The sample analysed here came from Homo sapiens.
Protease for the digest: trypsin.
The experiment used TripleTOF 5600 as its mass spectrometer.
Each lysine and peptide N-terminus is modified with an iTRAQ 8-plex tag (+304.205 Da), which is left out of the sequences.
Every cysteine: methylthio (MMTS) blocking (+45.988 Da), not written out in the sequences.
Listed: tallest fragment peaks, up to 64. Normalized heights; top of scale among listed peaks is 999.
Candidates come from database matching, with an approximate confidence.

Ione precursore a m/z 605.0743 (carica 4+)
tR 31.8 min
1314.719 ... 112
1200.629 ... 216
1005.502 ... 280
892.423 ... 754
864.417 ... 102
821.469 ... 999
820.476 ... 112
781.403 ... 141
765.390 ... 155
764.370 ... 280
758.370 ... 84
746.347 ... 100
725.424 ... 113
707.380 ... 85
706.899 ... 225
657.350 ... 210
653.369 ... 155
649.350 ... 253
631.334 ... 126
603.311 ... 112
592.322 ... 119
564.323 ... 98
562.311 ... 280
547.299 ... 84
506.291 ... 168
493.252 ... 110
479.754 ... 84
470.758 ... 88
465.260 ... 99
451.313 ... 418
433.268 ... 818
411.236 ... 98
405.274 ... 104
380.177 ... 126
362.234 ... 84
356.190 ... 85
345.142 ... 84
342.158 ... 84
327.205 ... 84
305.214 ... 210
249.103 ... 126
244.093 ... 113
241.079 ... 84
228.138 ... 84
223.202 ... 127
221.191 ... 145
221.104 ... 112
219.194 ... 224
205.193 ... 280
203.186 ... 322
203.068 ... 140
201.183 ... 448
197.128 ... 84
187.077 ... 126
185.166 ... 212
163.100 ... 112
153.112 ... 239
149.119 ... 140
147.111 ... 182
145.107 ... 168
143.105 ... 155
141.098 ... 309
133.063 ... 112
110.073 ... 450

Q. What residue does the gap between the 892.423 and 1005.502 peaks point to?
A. A residue mass of 113.084, that of leucine or isoleucine (L/I), matches the observed gap of 113.079.

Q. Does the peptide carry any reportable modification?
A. The answer is no.

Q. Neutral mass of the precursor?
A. In daltons, 2416.268, from (m/z − 1.00728) × 4.

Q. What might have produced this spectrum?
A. QESDQLVLNQHPASDK
Probability: 99%

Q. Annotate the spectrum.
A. 451.313 = y1 +K, 653.369 = y3 +SD, 821.469 = y5 +PA, 411.236 = y5(2+), 1200.629 = y8 +NQH, 657.350 = y9(2+) +L, 706.899 = y10(2+) +V, 433.268 = b1 +Q, 562.311 = b2 +E, 649.350 = b3 +S, 764.370 = b4 +D, 892.423 = b5 +Q, 1005.502 = b6 +L, 707.380 = y4-NH3, 470.758 = y6-H2O(2+), 631.334 = b3-H2O, 746.347 = b4-H2O, 405.274 = a1, 244.093 = int(DQ), 356.190 = int(LNQ), 493.252 = int(LNQH), 110.073 = immonium H

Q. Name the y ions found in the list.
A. y1, y3, y5, y8, y9 and y10.

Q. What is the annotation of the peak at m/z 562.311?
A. It is b2 at m/z 562.311: the first 2 residues (QE), charge 1+.